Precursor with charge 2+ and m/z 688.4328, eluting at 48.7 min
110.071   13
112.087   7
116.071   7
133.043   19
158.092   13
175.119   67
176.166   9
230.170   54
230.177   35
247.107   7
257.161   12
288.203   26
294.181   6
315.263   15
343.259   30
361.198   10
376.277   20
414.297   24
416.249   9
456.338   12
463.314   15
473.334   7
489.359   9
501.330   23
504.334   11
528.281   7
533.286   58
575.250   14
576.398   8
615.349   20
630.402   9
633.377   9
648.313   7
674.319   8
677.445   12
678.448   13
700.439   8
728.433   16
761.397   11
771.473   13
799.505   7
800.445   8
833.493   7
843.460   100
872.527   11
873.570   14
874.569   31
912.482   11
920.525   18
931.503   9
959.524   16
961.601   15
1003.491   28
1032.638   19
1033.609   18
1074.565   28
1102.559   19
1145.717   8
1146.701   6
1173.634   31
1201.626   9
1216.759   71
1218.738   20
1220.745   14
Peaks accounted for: intact tag = 230.170, a(1) = 315.263, y(1) = 376.277, b(2) = 456.338, y(2) = 504.334, b(4) = 630.402, y(3) = 633.377, y(5) = 833.493, b(6) = 872.527, y(6) = 920.525, y(7) = 1033.609
Interpretation: (tmt)-IISSIEQK(tmt)
Probability correct: 90%
PTMs: a TMT 6/10/11-plex tag on the N-terminus and a TMT 6/10/11-plex tag on K8 | Elemental formula: C56[13C]8H112N12[15N]2O18 | Theoretical neutral mass: 1374.8488 Da | Precursor error: +1.6 ppm | Intensity explained: 15% | Bond coverage: 7 of 7 | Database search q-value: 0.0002 | Protein: 14-3-3 protein epsilon (Ywhae, P62259) | Position in protein: 62-69 | Order taken from the database: none

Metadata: Source species: Mus musculus. Conditions of this sample: strain: C57BL/6N; sex: male and female mixed in TMT set. enzyme=trypsin. Data were collected with HCD fragmentation on Orbitrap Exploris 240.